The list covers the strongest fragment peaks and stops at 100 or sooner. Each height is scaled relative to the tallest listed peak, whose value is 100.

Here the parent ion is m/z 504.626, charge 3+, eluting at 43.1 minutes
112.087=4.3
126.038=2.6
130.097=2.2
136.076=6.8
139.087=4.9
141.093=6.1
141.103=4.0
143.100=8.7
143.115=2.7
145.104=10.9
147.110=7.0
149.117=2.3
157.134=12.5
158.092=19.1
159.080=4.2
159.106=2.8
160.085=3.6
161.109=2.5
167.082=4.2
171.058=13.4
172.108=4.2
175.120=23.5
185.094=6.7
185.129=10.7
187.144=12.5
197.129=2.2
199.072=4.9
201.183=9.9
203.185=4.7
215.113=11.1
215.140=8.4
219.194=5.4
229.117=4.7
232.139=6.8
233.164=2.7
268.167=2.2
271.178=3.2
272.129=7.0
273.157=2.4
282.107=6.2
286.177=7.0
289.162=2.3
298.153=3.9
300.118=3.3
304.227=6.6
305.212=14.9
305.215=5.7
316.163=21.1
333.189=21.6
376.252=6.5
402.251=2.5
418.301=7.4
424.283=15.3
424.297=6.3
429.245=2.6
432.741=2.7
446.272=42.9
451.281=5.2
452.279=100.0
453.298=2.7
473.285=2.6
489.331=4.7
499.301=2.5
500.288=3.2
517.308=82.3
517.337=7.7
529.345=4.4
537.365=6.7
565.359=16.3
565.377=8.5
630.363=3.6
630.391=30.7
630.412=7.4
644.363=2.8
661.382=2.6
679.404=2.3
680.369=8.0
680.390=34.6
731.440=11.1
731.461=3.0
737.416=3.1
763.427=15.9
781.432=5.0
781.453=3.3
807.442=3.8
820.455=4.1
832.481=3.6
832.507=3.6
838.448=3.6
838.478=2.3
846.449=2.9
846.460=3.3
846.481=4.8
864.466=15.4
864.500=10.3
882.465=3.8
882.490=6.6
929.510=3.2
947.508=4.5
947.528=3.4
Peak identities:
- y1+ +R, 175.120
- y2+ +G, 232.139
- y3+ +T, 333.189
- y4+ +I, 446.272
- y5+ +A, 517.308
- y6+ +L, 630.391
- y7+ +T, 731.440
- y8+ +T, 832.481
- y9+ +D, 947.508
- b1+ +(itraq8)-F, 452.279
- b2+ +I, 565.359
- b3+ +D, 680.390
- b4+ +T, 781.432
- b5+ +T, 882.490
- y1-NH3+, 158.092
- y2-NH3+, 215.113
- y3-NH3+, 316.163
- y4-NH3+, 429.245
- y5-H2O+, 499.301
- y5-NH3+, 500.288
- y9-H2O+, 929.510
- b4-H2O+, 763.427
- b5-H2O+, 864.466
- a1+, 424.283
- a2+, 537.365
- internal LA-CO, 157.134
- internal LA, 185.129
- internal TL-CO, 187.144
- internal TL-H2O, 197.129
- internal TL, 215.140
- internal ID, 229.117
- internal TLA-H2O, 268.167
- internal TLA, 286.177
- R-NH3 immonium, 112.087
- cleaved tag, 305.212
Candidates:
  (itraq8)-FIDTTLAITGR | confident, 99%
Mods: an iTRAQ 8-plex tag on the N-terminus; Elemental formula: C61[13C]7H114N17[15N]O20; Calculated mass: 1510.8662 Da; From protein: Mitochondrial import inner membrane translocase subunit Tim8 B (Timm8b, P62077); Protein positions: 63-73; Protein's organism: Mus musculus; Order taken from the database: none

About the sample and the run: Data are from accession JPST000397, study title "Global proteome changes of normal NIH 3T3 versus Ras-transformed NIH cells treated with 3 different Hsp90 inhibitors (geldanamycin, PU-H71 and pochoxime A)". The material is from Mus musculus. Sample conditions: material: cultured fibroblast cells; time: 24 h treatment; medium: DMEM with 10% fetal bovine serum; mixed in run: normal NIH-3T3 and Ras-transformed NIH-3T3 cells treated with vehicle (DMSO), geldanamycin, PU-H71 or pochoxime A. The peptides come from proteins digested with trypsin. The measurements were made on TripleTOF 5600.